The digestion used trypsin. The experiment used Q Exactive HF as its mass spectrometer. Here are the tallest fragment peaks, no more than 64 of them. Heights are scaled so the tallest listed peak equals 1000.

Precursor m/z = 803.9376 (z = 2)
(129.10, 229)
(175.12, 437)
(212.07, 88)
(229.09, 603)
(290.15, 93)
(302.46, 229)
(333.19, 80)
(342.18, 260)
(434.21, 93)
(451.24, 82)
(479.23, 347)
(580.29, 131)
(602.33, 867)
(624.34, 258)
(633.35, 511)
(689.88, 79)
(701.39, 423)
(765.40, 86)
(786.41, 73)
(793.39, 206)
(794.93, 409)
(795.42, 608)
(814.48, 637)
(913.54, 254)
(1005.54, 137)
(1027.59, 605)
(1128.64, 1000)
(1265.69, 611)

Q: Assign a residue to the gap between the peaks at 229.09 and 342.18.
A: The gap amounts to 113.09; the matching residue is leucine or isoleucine (L/I) at residue mass 113.08.

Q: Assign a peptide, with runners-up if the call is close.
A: NNIHTNVIVPTAASR
Match confidence: confident

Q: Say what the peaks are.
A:
175.12	y1
212.07	b2-NH3
229.09	b2
333.19	y3
342.18	b3
451.24	a4
479.23	b4
580.29	b5
602.33	y6
624.34	y12-H2O^2
633.35	y12^2
689.88	y13^2
701.39	y7
765.40	a7
793.39	b7
794.93	prec-H2O^2
795.42	prec-NH3^2
814.48	y8
913.54	y9
1005.54	b9
1027.59	y10
1128.64	y11
1265.69	y12

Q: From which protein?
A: Peroxisomal multifunctional enzyme type 2 (100123018, A0A7M7G8S9), residues 186 to 200.